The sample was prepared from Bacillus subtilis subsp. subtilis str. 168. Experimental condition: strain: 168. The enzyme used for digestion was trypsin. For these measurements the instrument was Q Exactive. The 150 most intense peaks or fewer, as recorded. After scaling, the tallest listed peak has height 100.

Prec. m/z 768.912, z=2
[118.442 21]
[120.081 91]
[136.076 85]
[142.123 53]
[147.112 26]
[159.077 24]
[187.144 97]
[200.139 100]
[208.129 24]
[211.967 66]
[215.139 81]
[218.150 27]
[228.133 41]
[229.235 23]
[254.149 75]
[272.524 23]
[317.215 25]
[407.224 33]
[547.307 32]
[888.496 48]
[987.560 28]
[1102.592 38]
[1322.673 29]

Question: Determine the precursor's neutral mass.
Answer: Mass (neutral) 1535.809 Da, computed as (m/z − 1.00728) × 2.

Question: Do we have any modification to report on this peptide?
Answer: No, there is none to report.

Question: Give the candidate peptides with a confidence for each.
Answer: LTGYDVEVITEVAK 99%

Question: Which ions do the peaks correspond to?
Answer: Y immonium = 136.076; y1 = 147.112; a2 = 187.144; y2-18 = 200.139; b2 = 215.139; y2 = 218.150; b3-18 = 254.149; y3 = 317.215; y5 = 547.307; y8 = 888.496; y9 = 987.560; y10 = 1102.592; y12 = 1322.673

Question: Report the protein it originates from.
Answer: L-cystine-binding protein TcyA (tcyA, P42199), residues 68 to 81.

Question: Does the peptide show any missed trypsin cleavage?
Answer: None present.